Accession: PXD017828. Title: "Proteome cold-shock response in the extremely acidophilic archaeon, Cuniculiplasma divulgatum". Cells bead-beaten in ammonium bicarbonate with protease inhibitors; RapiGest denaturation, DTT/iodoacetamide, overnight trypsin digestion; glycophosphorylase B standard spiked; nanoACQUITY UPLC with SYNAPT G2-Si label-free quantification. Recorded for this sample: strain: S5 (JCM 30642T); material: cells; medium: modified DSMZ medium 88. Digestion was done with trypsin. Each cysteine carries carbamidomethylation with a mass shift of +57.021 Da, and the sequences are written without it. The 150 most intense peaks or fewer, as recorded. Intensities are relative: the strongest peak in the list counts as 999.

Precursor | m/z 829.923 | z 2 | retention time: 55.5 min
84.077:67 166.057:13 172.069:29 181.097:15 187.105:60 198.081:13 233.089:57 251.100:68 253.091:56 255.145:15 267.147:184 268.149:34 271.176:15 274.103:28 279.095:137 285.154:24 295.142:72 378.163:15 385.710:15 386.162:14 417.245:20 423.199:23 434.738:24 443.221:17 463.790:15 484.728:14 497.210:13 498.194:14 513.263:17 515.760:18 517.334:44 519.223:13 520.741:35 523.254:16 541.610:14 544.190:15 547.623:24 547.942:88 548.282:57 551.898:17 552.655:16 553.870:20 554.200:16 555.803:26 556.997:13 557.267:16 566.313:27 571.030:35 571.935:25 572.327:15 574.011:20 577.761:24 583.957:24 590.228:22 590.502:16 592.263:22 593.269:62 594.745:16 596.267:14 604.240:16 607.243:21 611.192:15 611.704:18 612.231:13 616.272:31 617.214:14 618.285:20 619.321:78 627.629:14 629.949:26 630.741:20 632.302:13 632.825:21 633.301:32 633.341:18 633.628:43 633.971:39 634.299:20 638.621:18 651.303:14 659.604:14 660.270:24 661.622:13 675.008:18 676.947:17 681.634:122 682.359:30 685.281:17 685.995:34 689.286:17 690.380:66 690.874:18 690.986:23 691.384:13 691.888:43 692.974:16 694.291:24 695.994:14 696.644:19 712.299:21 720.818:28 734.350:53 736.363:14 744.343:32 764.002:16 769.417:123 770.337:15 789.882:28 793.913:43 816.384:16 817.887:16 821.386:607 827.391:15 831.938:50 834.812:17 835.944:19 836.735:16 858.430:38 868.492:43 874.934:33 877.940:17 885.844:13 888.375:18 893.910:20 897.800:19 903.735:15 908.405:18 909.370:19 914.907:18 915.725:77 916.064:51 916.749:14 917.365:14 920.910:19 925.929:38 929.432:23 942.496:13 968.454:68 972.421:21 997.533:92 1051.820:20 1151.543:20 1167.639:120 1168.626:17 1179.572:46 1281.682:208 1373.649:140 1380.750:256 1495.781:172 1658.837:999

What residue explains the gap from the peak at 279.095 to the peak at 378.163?
Gap of 99.068 observed, consistent with residue mass 99.068 for valine (V).

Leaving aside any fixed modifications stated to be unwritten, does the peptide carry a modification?
Modifications to report: none.

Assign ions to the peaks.
517.334 is y5, 769.417 is y7, 868.492 is y8, 997.533 is y9, 1167.639 is y11, 1281.682 is y12, 1380.750 is y13, 1495.781 is y14, 279.095 is b2, 378.163 is b3, 632.825 is y12-NH3++, 682.359 is y13-NH3++, 251.100 is a2, 1658.837 is precursor, 285.154 is internal NGI, 423.199 is internal HDLG

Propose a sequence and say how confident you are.
1) YDVNGIEVHDLGLSK: confident

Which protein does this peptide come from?
Small ribosomal subunit protein uS7 (rps7, A0A1N5SNB1), residues 9 to 23.

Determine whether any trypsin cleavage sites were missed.
No, none.